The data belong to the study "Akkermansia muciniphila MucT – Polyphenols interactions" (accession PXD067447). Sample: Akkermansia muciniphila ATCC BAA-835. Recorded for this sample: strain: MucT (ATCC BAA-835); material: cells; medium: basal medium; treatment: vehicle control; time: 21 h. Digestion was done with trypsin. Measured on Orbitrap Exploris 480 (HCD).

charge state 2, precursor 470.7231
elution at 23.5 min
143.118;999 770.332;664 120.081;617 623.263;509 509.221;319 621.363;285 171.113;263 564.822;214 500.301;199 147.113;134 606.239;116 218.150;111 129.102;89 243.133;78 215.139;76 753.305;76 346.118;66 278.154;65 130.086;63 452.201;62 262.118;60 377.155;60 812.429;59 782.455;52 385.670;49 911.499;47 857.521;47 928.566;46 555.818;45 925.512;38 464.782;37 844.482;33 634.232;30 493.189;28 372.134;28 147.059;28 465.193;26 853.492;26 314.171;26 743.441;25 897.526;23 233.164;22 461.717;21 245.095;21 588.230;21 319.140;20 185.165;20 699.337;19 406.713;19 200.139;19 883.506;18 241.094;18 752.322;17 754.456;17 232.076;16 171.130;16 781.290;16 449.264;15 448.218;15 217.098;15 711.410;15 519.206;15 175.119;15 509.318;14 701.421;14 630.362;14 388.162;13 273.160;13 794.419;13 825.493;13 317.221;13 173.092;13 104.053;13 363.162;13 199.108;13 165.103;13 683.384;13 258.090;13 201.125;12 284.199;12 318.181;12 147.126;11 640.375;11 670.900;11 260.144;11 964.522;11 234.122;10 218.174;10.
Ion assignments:
m/z 147.11: y1 +K
m/z 278.15: y2 +M
m/z 452.20: y3 +C[+71.0371]
m/z 509.22: y4 +G
m/z 623.26: y5 +N
m/z 770.33: y6 +F
m/z 385.67: y6++
m/z 171.11: b2 +GL
m/z 318.18: b3 +F
m/z 129.10: y1-H2O
m/z 130.09: y1-NH3
m/z 260.14: y2-H2O
m/z 606.24: y5-NH3
m/z 753.31: y6-NH3
m/z 377.16: y6-NH3++
m/z 143.12: a2
m/z 461.72: p-H2O++
m/z 232.08: int. GC[+71.0371]
m/z 234.12: int. FN-CO
m/z 262.12: int. FN
m/z 319.14: int. FNG
m/z 346.12: int. NGC[+71.0371]
m/z 493.19: int. FNGC[+71.0371]
m/z 104.05: immonium M
m/z 120.08: immonium F
Possible sequences:
1. GLFNGC[+71.0371]MK (prob. 90%)
Formula: C40H65N11O11S2; Calculated mass: 939.4306 Da; Explained intensity: 67%; Backbone bonds with an ion: 6 of 7; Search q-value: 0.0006; From protein: Phosphoenolpyruvate carboxykinase [GTP] (pckG, B2URF0); Organism: Akkermansia muciniphila